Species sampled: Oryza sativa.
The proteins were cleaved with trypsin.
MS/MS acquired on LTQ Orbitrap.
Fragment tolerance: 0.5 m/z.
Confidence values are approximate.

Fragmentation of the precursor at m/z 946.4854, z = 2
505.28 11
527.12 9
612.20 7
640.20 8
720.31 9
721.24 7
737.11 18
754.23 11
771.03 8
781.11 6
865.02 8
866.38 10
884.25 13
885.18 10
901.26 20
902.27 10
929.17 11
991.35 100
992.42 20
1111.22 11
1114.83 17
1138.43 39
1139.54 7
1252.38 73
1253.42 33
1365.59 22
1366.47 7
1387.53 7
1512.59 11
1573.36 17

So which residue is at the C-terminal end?
K, lysine.

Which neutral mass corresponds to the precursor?
Subtract 1.00728 from the m/z and multiply the result by 2: 1890.956 Da.

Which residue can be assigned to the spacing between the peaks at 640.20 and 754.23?
Subtraction gives 114.03, which matches the residue mass of asparagine (N) (114.04).

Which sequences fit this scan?
1. YSEFINFPIYLWATK: 0.99

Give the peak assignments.
- 505.28: y4
- 781.11: y6
- 991.35: y8
- 1138.43: y9
- 1252.38: y10
- 1365.59: y11
- 1512.59: y12
- 865.02: y14²⁺
- 527.12: b4
- 640.20: b5
- 754.23: b6
- 901.26: b7
- 1111.22: b9
- 1387.53: b11
- 1573.36: b12
- 737.11: b6-NH3
- 884.25: b7-NH3
- 612.20: a5
- 902.27: b7+i
- 992.42: y8+i
- 1139.54: y9+i
- 1253.42: y10+i
- 1366.47: y11+i

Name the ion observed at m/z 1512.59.
The peak at m/z 1512.59 is the ion y12, which here means the last 12 residues (FINFPIYLWATK), charge 1+.

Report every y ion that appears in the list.
y4, y6, y8, y9, y10, y11, y12 and y14.

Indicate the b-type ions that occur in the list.
b4, b5, b6, b7, b9, b11 and b12.

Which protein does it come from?
Endoplasmin homolog (OsJ_22671, A3BFF4), residues 300 to 314 (shared; other genes: 1).